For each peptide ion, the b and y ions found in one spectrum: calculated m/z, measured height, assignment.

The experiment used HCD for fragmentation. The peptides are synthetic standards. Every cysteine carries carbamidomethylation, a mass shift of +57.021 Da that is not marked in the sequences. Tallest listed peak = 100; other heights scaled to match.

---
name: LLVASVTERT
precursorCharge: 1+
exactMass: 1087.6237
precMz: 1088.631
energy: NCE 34
mz: [227.1754,276.1666,326.2438,397.2809,405.2092,484.3130,506.2569,583.3813,605.3253,684.4291,692.3574,763.3945,862.4629,969.5728]
RelativeIntensity: [100,84,78,35,24,50,20,10,13,6,15,8,7,68]
assignment: ["b(2)","y(2)","b(3)","b(4)","y(3)","b(5)","y(4)","b(6)","y(5)","b(7)","y(6)","y(7)","y(8)","b(9)"]

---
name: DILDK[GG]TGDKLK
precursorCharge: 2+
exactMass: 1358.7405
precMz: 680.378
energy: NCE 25
mz: [147.1128,229.1183,260.1969,342.2024,388.2918,452.2665,457.2293,503.3188,509.7800,560.3402,566.3220,607.3248,622.8641,661.3879,699.3672,800.4149,903.5258,972.4633,1018.5527,1100.5582,1131.6368,1213.6423]
RelativeIntensity: [15,36,9,8,18,11,8,3,20,13,100,5,31,25,6,5,23,15,35,6,24,18]
assignment: ["y(1)","b(2)","y(2)","b(3)","y(3)","y(7)++","b(4)","y(4)","y(8)++","y(5)","y(9)++","b(10)++","y(10)++","y(6)","b(5)","b(6)","y(7)","b(8)","y(8)","b(9)","y(9)","b(10)"]

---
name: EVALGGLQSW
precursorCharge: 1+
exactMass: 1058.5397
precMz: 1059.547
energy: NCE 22
mz: [205.0972,292.1292,300.1554,413.2395,420.1878,470.2609,527.2824,533.2719,590.2933,640.3665,647.3148,760.3988,768.4250,831.4359,855.4570]
RelativeIntensity: [2,3,6,7,26,7,26,12,18,83,62,63,100,58,88]
assignment: ["y(1)","y(2)","b(3)","b(4)","y(3)","b(5)","b(6)","y(4)","y(5)","b(7)","y(6)","y(7)","b(8)","y(8)","b(9)"]

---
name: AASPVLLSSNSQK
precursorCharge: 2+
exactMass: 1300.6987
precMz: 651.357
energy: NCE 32
mz: [143.0815,147.1128,230.1135,275.1714,327.1663,362.2034,426.2347,476.2463,536.8035,539.3188,563.2784,580.3195,650.3104,652.4028,763.3945,876.4785,975.5469,1072.5997,1159.6317]
RelativeIntensity: [24,6,15,4,3,8,9,7,39,5,22,7,81,2,86,100,23,32,7]
assignment: ["b(2)","y(1)","b(3)","y(2)","b(4)","y(3)","b(5)","y(4)","y(10)++","b(6)","y(5)","y(11)++","y(6)","b(7)","y(7)","y(8)","y(9)","y(10)","y(11)"]

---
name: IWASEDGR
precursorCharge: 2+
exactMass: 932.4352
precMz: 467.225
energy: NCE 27
mz: [232.1404,300.1707,347.1674,371.2078,410.6828,476.2100,563.2420,634.2791,820.3584]
RelativeIntensity: [9,22,3,3,5,3,21,100,21]
assignment: ["y(2)","b(2)","y(3)","b(3)","y(7)++","y(4)","y(5)","y(6)","y(7)"]

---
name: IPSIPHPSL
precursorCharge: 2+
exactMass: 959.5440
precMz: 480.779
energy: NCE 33
mz: [110.0706,132.1019,211.1441,219.1339,298.1761,316.1867,411.2602,415.2320,424.2372,453.2456,550.2984,645.3719,663.3824,750.4145,829.4567,847.4672]
RelativeIntensity: [2,2,8,6,14,60,1,12,100,6,59,4,10,33,2,26]
assignment: ["immonium H","y(1)","b(2)","y(2)","b(3)","y(3)","b(4)","b(8)++","y(8)++","y(4)","y(5)","b(6)","y(6)","y(7)","b(8)","y(8)"]

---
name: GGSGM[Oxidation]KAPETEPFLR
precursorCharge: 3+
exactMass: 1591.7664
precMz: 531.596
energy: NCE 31
mz: [115.0502,175.1190,266.6657,267.6207,288.2030,303.1392,351.6656,416.1869,435.2714,466.7108,494.7585,532.3242,534.2341,605.2712,661.3668,762.4145,831.3665,891.4570,932.4142,988.5098]
RelativeIntensity: [6,12,19,12,5,3,3,2,7,3,15,100,18,50,15,33,12,15,5,15]
assignment: ["b(2)","y(1)","y(4)++","b(6)++","y(2)","b(7)++","b(8)++","b(9)++","y(3)","b(10)++","y(8)++","y(4)","b(6)","b(7)","y(5)","y(6)","b(9)","y(7)","b(10)","y(8)"]

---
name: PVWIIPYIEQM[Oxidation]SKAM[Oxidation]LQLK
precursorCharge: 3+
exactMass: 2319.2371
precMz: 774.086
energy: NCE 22
mz: [197.1284,383.2078,496.2918,609.3759,856.4415,912.9835,969.5256,1062.5652]
RelativeIntensity: [27,18,27,24,100,36,18,58]
assignment: ["b(2)","b(3)","b(4)","b(5)","y(14)++","y(15)++","y(16)++","y(17)++"]

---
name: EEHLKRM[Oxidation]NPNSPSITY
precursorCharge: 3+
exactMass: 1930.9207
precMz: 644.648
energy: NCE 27
mz: [182.0812,283.1288,396.1514,396.2129,509.2354,527.7585,580.2977,633.3064,676.8224,725.3488,768.8648,825.4069,875.9307,1054.5099]
RelativeIntensity: [100,99,10,1,5,1,1,5,16,3,61,91,49,2]
assignment: ["y(1)","y(2)","b(3)","y(3)","b(4)","b(8)++","y(5)","b(10)++","b(11)++","b(12)++","b(13)++","b(14)++","b(15)++","b(8)"]